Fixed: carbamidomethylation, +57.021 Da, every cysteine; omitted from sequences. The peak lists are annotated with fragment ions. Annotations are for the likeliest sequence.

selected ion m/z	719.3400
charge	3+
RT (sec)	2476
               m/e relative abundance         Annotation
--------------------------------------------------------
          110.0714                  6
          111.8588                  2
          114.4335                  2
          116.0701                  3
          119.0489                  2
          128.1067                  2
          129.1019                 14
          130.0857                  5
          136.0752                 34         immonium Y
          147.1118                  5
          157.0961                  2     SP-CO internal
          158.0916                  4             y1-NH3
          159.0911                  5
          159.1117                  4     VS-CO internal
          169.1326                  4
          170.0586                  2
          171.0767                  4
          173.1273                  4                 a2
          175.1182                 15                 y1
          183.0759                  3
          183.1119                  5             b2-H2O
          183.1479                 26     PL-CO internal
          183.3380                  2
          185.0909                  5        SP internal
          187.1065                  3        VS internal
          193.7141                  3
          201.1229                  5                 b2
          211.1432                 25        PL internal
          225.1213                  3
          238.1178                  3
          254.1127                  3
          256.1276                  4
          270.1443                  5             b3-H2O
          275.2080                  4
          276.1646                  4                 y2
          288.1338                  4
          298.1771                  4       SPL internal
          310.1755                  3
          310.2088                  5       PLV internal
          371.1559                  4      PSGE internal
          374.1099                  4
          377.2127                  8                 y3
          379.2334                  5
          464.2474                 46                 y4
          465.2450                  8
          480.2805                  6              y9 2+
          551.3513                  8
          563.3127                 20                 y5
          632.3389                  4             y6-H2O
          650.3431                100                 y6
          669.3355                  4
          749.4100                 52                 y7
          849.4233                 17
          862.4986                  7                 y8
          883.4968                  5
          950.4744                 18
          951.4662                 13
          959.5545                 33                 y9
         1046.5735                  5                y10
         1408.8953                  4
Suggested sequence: VTSPSGECEYSPLVSVSTTR (prob. 0.99)
Mods: only the fixed ones
Formula: C90H146N24O35S
Precursor error: -5.6 ppm
Matched intensity: 71%
Organism: Homo sapiens
Measured neutral mass: 2154.998 Da

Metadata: The sample under study is from Homo sapiens. The proteins underwent trypsin digestion. Fragmentation was carried out by HCD.